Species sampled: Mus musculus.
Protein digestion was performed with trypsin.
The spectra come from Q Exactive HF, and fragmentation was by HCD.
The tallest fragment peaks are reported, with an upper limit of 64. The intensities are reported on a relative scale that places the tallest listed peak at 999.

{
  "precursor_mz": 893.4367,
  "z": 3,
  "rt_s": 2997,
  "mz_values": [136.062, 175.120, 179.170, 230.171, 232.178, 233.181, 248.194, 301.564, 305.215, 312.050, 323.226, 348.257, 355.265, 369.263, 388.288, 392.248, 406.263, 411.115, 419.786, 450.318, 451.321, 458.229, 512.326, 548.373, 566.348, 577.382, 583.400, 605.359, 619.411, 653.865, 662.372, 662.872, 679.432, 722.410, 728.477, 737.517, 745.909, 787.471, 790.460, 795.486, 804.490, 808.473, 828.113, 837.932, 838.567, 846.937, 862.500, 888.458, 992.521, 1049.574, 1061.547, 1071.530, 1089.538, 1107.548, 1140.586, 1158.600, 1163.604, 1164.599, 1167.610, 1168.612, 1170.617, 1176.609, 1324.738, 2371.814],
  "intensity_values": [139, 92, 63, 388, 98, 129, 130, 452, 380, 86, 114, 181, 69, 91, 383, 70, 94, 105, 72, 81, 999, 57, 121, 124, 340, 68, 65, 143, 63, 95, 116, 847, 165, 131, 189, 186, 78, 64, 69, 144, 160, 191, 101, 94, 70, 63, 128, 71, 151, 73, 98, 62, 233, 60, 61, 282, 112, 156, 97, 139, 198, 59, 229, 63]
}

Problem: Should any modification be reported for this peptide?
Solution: Yes - a TMTpro tag on the N-terminus, a TMTpro tag on K1, phosphorylation on S9, phosphorylation on S10 and a TMTpro tag on K15.

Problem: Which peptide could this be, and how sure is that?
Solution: [TMTpro]-K[TMTpro]TGQGEDPS[Phospho]S[Phospho]DELDK[TMTpro] (99%)

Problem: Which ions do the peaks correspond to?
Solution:
ion	m/z
cleaved tag	305.215
b1++	369.263
b2++	419.786
y1	451.321
b4++	512.326
y2	566.348
b6++	605.359
b7-H2O++	653.865
b7++	662.872
y3	679.432
b1	737.517
b9-H3PO4++	745.909
y4-H2O	790.460
y4	808.473
b2	838.567
y6-H3PO4	992.521
b7	1324.738

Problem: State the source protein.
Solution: E3 UFM1-protein ligase 1 (Ufl1, Q8CCJ3), residues 744 to 758.

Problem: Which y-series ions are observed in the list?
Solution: y1, y2, y3 and y4.